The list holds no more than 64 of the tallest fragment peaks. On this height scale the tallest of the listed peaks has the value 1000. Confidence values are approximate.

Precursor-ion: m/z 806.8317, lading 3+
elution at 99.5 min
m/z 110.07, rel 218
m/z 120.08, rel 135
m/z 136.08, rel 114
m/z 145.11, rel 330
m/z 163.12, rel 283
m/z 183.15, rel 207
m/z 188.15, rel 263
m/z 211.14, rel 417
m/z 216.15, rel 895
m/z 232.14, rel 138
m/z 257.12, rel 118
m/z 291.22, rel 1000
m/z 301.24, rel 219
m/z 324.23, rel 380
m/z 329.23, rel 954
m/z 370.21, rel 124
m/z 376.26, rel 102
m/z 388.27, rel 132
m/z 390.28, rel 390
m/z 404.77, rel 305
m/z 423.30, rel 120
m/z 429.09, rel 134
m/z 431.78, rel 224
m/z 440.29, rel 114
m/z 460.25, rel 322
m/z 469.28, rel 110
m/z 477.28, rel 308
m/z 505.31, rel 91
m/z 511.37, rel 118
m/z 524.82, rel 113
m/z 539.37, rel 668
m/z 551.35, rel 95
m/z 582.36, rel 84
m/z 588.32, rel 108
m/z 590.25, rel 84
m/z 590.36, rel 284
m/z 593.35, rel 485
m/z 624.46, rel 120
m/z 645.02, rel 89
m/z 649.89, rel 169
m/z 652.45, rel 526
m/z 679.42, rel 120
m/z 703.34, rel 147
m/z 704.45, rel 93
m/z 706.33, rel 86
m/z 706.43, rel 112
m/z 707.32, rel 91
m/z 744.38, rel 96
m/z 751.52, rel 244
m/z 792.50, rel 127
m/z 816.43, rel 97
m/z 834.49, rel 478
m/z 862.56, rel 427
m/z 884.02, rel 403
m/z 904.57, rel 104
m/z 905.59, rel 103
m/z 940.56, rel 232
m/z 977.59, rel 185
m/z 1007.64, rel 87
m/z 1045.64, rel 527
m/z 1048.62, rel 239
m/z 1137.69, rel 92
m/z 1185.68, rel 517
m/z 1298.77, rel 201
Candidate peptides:
1) [iTRAQ4plex]-ALPLIVGAQLIHADK[iTRAQ4plex]LGEK[iTRAQ4plex], 99%
Elemental formula: C103[13C]9H192N27[15N]3O28
Calculated mass: 2417.4735 Da
Mass error: -0.1 ppm
Share of listed intensity explained: 78%
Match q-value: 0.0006
Protein: Heterochromatin protein 1-binding protein 3 (HP1BP3, Q5SSJ5)
Protein positions: 15-33
Measured neutral mass: 2417.473 Da
Peak labels: 291.22 y1, 477.28 y3, 590.36 y4, 862.56 y5, 431.78 y5++, 977.59 y6, 1048.62 y7, 524.82 y7++, 1185.68 y8, 593.35 y8++, 1298.77 y9, 649.89 y9++, 706.43 y10++, 834.49 y13++, 884.02 y14++, 940.56 y15++, 1045.64 y17++, 216.15 b1, 329.23 b2, 539.37 b4, 652.45 b5, 751.52 b6, 1007.64 b9, 460.25 y3-NH3, 188.15 a1, 301.24 a2, 511.37 a4, 624.46 a5, 183.15 internal LP-CO, 211.14 internal LP, 257.12 internal GAQ, 324.23 internal LPL, 370.21 internal GAQL, 423.30 internal PLIV, 551.35 internal PLIVGA, 110.07 H immonium, 145.11 cleaved tag

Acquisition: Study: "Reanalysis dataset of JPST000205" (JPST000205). Material from Homo sapiens was analysed. Recorded for this sample: strain: HCT116; material: cells; health: colorectal cancer; itraq mix: metastatic clone (116, 117) vs non-metastatic parent clone (114, 115). Digestion was done with trypsin. Recorded on LTQ Orbitrap Velos.